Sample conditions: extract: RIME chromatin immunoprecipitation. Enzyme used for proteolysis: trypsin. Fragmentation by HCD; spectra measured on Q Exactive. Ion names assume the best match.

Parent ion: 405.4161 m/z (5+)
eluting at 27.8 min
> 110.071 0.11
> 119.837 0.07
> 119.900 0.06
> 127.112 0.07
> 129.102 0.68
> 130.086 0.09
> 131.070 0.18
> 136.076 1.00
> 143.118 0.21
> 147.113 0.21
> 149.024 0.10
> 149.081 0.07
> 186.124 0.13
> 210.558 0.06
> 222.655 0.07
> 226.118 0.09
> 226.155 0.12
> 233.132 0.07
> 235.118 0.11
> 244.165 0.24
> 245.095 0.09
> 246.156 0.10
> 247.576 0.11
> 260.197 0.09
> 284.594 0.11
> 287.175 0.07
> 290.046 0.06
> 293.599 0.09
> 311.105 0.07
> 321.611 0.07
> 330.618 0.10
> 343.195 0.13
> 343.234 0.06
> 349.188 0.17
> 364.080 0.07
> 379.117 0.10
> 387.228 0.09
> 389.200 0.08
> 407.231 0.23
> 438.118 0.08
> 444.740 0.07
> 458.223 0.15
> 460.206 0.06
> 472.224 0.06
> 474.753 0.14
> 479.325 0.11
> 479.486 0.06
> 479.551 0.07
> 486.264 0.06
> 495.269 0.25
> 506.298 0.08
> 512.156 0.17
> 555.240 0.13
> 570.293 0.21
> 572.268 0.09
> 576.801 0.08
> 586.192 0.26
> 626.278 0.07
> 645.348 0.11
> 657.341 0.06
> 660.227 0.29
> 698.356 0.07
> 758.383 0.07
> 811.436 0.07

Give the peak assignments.
136.076 -> immonium Y | 129.102 -> y1-H2O | 495.269 -> y9 2+ | 244.165 -> y2 | 147.113 -> y1 | 226.155 -> y2-H2O | 645.348 -> y6 | 130.086 -> y1-NH3 | 387.228 -> y7 2+ | 576.801 -> y10 2+ | 444.740 -> y8 2+ | 287.175 -> b3 | 758.383 -> b7 | 472.224 -> int PM(ox)IN | 486.264 -> y9-H2O 2+ | 460.206 -> int TDKD

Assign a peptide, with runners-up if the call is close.
TGKPM(ox)INLYTDKDTGKPK [0.99]

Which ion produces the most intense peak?
m/z 136.076 is labelled immonium Y, which refers to the immonium ion of tyrosine.

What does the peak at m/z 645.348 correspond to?
The peak at m/z 645.348 belongs to y6, i.e. the last 6 residues (DTGKPK), charge 1+.

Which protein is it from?
TATA-binding protein-associated factor 2N (TAF15, Q92804), residues 266 to 283.